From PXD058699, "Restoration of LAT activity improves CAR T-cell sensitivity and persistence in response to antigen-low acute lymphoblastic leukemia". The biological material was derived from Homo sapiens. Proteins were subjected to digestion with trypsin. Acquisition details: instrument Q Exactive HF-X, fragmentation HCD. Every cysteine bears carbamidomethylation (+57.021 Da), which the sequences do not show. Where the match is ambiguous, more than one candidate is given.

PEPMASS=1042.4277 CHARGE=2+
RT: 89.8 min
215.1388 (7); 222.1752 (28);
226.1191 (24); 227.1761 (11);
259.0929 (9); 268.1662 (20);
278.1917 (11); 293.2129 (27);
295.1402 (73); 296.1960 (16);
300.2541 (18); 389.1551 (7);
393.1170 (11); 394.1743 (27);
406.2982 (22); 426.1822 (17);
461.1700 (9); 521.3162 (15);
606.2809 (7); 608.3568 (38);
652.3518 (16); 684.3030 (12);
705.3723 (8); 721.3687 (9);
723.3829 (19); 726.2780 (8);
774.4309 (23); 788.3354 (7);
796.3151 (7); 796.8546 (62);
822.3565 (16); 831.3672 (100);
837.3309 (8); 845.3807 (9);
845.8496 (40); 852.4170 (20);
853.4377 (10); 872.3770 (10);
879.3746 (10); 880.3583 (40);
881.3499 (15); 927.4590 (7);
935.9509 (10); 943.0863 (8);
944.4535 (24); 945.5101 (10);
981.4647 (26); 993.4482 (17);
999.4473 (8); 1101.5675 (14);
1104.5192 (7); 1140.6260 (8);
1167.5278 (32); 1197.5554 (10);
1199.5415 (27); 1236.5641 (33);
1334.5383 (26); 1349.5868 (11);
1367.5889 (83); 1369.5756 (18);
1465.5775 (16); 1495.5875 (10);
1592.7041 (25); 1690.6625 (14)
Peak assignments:
| m/z | ion |
|---|---|
| 222.1752 | y2 +AK[Label:2H(4)] |
| 293.2129 | y3 +A |
| 406.2982 | y4 +L |
| 521.3162 | y5 +D |
| 608.3568 | y6 +S |
| 723.3829 | y7 +D |
| 852.4170 | y8 +E |
| 981.4647 | y9 +E |
| 1167.5278 | y11 +GE |
| 1334.5383 | y12 +S[Phospho] |
| 1465.5775 | y13 +M |
| 1690.6625 | y15 +PQ |
| 845.8496 | y15 2+ |
| 227.1761 | b2 +LL |
| 394.1743 | b3 +S[Phospho] |
| 705.3723 | y7-H2O |
| 1236.5641 | y12-H3PO4 |
| 1367.5889 | y13-H3PO4 |
| 684.3030 | y13-H3PO4 2+ |
| 1592.7041 | y15-H3PO4 |
| 796.8546 | y15-H3PO4 2+ |
| 837.3309 | y15-NH3 2+ |
| 880.3583 | y16-H3PO4 2+ |
| 296.1960 | b3-H3PO4 |
| 652.3518 | b6-H3PO4 |
| 993.4482 | precursor-H3PO4 2+ |
| 226.1191 | PQ internal |
| 259.0929 | EE internal |
| 393.1170 | S[Phospho]PQ internal |
Candidates:
* LLS[Phospho]PQMS[Phospho]GEEEDSDLAAK[Label:2H(4)] - confident
PTMs: phosphorylation on S3, phosphorylation on S7 and a SILAC label on K18; Elemental formula: C79H128[2H]4N20O39P2S; Calculated monoisotopic mass: 2082.8408 Da; Taxon: Homo sapiens; Residues the ladder does not order: P4-Q5, G8-E9, A17-K18